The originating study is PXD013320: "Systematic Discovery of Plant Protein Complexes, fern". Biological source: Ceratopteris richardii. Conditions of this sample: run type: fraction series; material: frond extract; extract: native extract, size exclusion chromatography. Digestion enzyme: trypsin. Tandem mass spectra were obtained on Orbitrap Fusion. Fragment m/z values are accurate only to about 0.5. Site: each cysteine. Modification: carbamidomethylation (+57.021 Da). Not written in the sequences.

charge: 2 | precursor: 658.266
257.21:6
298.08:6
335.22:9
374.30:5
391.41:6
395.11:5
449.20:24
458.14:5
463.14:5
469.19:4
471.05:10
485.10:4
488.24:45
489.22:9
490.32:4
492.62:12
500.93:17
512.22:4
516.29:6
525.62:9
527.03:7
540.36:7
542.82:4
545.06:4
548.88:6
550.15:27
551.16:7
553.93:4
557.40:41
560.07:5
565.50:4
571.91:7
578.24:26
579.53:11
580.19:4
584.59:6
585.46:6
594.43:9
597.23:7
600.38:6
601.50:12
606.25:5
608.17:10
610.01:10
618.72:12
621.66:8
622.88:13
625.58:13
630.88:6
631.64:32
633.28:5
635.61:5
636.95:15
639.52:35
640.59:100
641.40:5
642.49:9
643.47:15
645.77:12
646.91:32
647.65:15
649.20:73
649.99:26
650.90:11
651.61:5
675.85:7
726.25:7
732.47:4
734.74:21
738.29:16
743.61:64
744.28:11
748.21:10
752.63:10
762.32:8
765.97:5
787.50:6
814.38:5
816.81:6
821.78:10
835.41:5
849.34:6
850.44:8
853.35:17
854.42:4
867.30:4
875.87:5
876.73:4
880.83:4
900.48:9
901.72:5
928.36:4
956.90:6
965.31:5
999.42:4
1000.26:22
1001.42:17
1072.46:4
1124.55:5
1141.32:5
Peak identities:
y2 +CR: 335.22
y3 +N: 449.20
y4 +T: 550.15
y6 +ST: 738.29
y7 +D: 853.35
y8 +M(ox): 1000.26
y8++: 500.93
y9++ +I: 557.40
b4: 463.14
b5 +D: 578.24
b8 +STT: 867.30
b10 +NC: 1141.32
y5-H2O: 633.28
y7-H2O: 835.41
b3-H2O: 298.08
b7-H2O: 748.21
b8-H2O: 849.34
prec-H2O++: 649.20
y4 isotope: 551.16
y7 isotope: 854.42
y8 isotope: 1001.42
Assignment: DSIM(ox)DSTTNCR - near certain, 99%
Molecular formula: C48H82N16O23S2
Explained intensity: 29%
Bond coverage: 8 of 10
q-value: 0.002
Residues the ladder does not order: D1-S2, S6-T7